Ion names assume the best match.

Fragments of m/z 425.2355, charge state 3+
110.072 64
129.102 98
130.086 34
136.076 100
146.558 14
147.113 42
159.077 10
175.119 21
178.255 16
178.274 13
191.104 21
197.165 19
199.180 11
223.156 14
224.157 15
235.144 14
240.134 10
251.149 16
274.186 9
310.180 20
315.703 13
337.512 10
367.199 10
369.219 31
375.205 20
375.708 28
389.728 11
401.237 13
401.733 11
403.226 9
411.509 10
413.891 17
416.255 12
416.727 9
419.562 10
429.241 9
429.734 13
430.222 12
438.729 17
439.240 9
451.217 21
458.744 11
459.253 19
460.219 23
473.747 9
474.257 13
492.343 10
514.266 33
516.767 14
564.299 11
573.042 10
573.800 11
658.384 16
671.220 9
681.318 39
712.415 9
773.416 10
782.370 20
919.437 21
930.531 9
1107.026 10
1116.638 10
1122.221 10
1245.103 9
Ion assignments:
ion	m/z
y1 +K	147.113
y2 +Y	310.180
y6	681.318
y7 +T	782.370
y8 +H	919.437
y8²⁺	460.219
y9²⁺ +I	516.767
b10²⁺	564.299
y1-H2O	129.102
y1-NH3	130.086
y8-H2O²⁺	451.217
b8-NH3²⁺	438.729
b9-NH3²⁺	474.257
precursor-NH3³⁺	419.562
imm. H	110.072
imm. Y	136.076
Rank 1: KIIHTGENAYK (99%)
Modified residues: none
Theoretical neutral mass: 1272.6826 Da
Precursor mass error: +1.6 ppm
Matched intensity: 46%
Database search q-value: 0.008
Species: Homo sapiens
Precursor neutral mass: 1272.685 Da
Residues whose order the peaks leave open: K1-I2, G6-A9

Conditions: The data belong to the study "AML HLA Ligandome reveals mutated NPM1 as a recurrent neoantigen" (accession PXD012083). Derived from Homo sapiens. Cell lysis, HLA class I capture with W6/32 or HLA-DR capture with L243 on Protein A Sepharose, acetic acid elution, MWCO filtration, C18 StageTip desalting; nanoLC-MS/MS on in-house C18 columns, Orbitrap Elite (patients) or Fusion Lumos (cell lines). Conditions of this sample: clinical group: acute myeloid leukemia; extract: HLA-bound peptides (immunoprecipitation). The samples were not digested with a protease. Frag. method: HCD.